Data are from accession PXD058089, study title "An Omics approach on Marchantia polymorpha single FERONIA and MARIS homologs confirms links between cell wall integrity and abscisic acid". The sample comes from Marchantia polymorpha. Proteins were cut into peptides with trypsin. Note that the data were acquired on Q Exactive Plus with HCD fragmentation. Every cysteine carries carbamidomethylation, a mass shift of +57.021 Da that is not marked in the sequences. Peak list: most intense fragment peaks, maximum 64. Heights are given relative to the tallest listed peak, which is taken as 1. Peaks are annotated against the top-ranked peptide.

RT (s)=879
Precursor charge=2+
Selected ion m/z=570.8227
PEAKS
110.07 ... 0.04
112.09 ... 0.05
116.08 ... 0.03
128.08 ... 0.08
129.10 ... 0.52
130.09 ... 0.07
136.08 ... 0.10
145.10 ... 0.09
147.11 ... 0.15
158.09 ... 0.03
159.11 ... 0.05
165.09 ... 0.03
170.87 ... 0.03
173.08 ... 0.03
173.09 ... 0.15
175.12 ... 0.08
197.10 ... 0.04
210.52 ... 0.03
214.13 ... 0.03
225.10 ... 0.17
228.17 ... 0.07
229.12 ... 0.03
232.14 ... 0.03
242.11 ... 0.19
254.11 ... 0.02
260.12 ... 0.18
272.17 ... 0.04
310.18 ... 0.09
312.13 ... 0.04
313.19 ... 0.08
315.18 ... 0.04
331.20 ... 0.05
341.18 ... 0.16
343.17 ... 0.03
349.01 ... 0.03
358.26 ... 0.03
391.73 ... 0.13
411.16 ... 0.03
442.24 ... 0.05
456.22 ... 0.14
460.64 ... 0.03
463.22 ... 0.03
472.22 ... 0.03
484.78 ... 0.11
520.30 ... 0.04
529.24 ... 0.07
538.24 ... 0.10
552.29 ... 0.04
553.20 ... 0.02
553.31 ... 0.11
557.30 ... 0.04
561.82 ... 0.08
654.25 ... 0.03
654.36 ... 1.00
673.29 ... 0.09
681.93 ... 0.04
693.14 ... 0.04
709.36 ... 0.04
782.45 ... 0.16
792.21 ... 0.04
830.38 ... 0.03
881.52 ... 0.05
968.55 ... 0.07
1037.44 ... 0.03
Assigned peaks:
- y1, 175.12
- y2, 272.17
- y5, 557.30
- y6, 654.36
- y7, 782.45
- y7^2, 391.73
- y8, 881.52
- y9, 968.55
- y9^2, 484.78
- y10^2, 520.30
- b2, 173.09
- b3, 260.12
- y1-NH3, 158.09
- b3-H2O, 242.11
- b4-H2O, 341.18
- a2, 145.10
- prec-H2O^2, 561.82
- int. VK, 228.17
- int. KPS, 313.19
- imm R-NH3, 112.09
Peptide call: TASVKPSPTPR (confidence 0.99)
Modifications: none
Chemical formula: C49H85N15O16
Theoretical neutral mass: 1139.6299 Da
Intensity explained: 50%
Species: Marchantia polymorpha
Residues the ladder does not order: S7-T9